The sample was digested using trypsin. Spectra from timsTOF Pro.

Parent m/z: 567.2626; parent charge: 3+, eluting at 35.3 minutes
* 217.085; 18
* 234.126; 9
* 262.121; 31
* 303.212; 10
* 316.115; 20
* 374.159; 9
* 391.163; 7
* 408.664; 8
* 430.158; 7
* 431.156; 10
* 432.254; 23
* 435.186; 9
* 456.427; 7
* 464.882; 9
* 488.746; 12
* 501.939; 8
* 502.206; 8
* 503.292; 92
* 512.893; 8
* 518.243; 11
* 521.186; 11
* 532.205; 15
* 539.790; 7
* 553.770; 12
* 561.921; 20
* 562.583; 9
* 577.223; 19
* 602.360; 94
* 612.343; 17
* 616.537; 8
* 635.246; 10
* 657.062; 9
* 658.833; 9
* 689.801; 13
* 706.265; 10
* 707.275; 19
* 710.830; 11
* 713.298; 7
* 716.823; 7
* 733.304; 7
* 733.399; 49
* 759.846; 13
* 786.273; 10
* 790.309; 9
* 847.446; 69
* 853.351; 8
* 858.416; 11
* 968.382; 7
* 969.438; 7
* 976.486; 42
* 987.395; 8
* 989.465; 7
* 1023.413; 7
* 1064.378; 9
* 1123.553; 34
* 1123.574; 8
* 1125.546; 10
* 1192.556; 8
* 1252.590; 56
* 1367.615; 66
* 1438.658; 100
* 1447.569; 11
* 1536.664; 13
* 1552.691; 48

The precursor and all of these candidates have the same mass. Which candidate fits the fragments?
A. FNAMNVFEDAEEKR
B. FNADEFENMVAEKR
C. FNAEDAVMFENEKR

B
Matched b and y ions per candidate: 6 for A, 15 for B and 8 for C.

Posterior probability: 99%
Ions assigned:
m/z 1438.658: y12
m/z 602.360: y5
m/z 503.292: y4
m/z 847.446: y7
m/z 1367.615: y11
m/z 1252.590: y10
m/z 733.399: y6
m/z 1552.691: y13
m/z 976.486: y8
m/z 1123.553: y9
m/z 262.121: b2
m/z 432.254: y3
m/z 316.115: internal-ADE
m/z 577.223: b5
m/z 553.770: y9-NH3^2+
m/z 488.746: y8^2+
m/z 710.830: y12-H2O^2+
m/z 521.186: internal-DEFE
m/z 431.156: b4-NH3
m/z 303.212: y2
m/z 234.126: a2
m/z 430.158: internal-NADE
m/z 391.163: internal-FEN